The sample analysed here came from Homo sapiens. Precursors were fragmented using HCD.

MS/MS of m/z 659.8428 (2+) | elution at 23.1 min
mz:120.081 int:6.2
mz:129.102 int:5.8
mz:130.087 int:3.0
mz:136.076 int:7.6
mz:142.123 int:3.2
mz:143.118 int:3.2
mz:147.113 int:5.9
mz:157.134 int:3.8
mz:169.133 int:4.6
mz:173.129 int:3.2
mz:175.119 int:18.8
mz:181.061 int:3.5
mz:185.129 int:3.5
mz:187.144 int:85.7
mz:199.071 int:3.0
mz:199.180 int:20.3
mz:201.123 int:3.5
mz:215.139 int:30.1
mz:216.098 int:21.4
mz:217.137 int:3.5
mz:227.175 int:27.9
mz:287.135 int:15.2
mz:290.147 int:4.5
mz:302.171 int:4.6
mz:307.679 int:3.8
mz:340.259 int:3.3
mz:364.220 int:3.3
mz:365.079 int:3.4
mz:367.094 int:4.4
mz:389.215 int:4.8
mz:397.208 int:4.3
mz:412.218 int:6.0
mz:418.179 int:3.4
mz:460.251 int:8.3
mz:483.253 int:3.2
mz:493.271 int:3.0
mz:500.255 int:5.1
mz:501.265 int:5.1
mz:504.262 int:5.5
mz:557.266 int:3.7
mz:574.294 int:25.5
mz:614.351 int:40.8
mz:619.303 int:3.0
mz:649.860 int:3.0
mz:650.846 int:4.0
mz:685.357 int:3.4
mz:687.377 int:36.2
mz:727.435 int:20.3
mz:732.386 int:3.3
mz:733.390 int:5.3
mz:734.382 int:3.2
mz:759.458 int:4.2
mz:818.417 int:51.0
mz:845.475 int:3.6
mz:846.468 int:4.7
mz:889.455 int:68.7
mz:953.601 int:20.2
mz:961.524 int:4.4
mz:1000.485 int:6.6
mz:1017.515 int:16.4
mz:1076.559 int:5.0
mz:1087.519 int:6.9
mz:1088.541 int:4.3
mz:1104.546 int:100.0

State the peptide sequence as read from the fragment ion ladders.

Neutral precursor mass: 1317.671 Da, from m/z 659.8428 at charge 2+.

y ladder, starting at 19.018 for water plus a proton, read from the C-terminus:
y1 175.119: +156.101 = R
y2 290.147: +115.028 = D
y3 389.215: +99.068 = V
y4 460.251: +71.036 = A
y5 574.294: +114.043 = N
y6 687.377: +113.083 = L/I
y7 818.417: +131.040 = M
y8 889.455: +71.038 = A
y9 1017.515: +128.060 = Q
y10 1104.546: +87.031 = S
MH+ exceeds the last y ion by 214.13, corresponding to tentatively L/I + T, order unknown

With a proton (1.007) as the starting point, the b ladder from the N-terminus reads:
b2 215.139: +214.132 = tentatively L/I + T, order unknown
b3 302.171: +87.032 = S
b5 501.265: +199.094 = tentatively A + Q, order unknown

Putting the steps together: {214.132}SQAMLNAVDR. This is not a full sequence. L stands for leucine or isoleucine, which have the same mass.

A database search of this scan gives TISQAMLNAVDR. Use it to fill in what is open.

214.132: TI, 214.132 by calculation
Total: 1317.671 Da calculated, 1317.671 Da from the precursor.

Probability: 99%
Fragment ions:
internal-IS-CO: 173.129
y(1): 175.119
a(2): 187.144
internal-IS: 201.123
b(2): 215.139
internal-SQ: 216.098
internal-SQA: 287.135
y(2): 290.147
b(3): 302.171
y(3): 389.215
b(4)-H2O: 412.218
y(4): 460.251
b(5)-H2O: 483.253
y(9)-H2O²⁺: 500.255
b(5): 501.265
y(5)-NH3: 557.266
y(5): 574.294
y(6): 687.377
y(7): 818.417
y(8): 889.455
y(9)-NH3: 1000.485
y(9): 1017.515
y(10)-NH3: 1087.519
y(10): 1104.546